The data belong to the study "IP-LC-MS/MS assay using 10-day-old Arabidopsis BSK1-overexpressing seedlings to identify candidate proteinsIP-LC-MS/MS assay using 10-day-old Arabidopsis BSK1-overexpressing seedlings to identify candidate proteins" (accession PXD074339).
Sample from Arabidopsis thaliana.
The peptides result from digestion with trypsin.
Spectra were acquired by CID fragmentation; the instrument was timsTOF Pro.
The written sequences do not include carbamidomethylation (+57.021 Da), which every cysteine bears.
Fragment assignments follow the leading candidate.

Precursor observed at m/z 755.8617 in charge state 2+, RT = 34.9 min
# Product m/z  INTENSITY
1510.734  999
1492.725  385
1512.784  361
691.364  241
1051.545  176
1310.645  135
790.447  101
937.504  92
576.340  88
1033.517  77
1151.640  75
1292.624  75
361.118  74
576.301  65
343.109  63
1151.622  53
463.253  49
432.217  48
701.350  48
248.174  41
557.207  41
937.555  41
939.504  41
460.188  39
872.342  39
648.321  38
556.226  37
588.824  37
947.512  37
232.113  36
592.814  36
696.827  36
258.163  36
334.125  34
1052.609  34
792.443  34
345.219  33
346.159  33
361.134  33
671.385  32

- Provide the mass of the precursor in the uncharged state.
  1509.709 Da = 2 × (m/z − 1.00728).

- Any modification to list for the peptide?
  No.

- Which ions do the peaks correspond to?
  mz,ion
463.253,y3+
576.340,y4+
691.364,y5+
790.447,y6+
937.504,y7+
1051.545,y8+
1310.645,y10+
361.118,b3+
460.188,b4+
1033.517,y8-H2O+
1292.624,y10-H2O+
343.109,b3-H2O+
556.226,b5-H2O+
557.207,b5-NH3+
1510.734,prec+

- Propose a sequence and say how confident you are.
    EACVNFVDLCKR, 99%

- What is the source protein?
  COP1-interacting protein 7 (CIP7, O80386), residues 204 to 215; number of other genes with the same peptide: 3.

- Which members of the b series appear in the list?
  b3 and b4.

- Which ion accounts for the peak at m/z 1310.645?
  m/z 1310.645, ion y10+, the last 10 residues (CVNFVDLCKR), charge 1+.